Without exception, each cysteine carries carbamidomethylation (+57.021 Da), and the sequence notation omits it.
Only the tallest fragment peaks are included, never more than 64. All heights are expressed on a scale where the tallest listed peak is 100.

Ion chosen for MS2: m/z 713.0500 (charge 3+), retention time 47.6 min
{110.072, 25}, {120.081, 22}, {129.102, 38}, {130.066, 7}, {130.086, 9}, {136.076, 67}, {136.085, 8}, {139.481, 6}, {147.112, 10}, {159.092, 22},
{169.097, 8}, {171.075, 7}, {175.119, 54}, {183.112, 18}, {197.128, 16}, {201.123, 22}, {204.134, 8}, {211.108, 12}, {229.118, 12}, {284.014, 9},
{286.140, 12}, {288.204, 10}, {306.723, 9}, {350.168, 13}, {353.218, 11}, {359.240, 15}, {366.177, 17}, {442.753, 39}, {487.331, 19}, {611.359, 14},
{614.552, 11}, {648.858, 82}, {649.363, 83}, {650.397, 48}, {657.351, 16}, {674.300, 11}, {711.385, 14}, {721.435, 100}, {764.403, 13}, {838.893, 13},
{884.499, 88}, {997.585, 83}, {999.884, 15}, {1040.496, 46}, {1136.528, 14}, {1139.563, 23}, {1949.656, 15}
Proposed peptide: [Acetyl]-GEVGLLDNSGGVIYAYKALR (fairly high)
Calculated mass: 2136.1215 Da
Protein: Peroxisomal sarcosine oxidase (PIPOX, Q9P0Z9)
Residues: 137-156
Measured neutral mass: 2136.128 Da
Order taken from the database: G1-N8, S9-V12
Peak identities: 136.076 (immonium Y), 175.119 (y1), 201.123 (int EV-CO), 211.108 (int EV-H2O), 229.118 (int EV), 286.140 (int EVG), 288.204 (y2), 359.240 (y3), 442.753 (y7^2), 487.331 (y4), 649.363 (y12^2), 650.397 (y5), 721.435 (y6), 884.499 (y7), 997.585 (y8)

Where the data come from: The material is from Homo sapiens. The digest was prepared with trypsin. Ion dissociation was performed by HCD.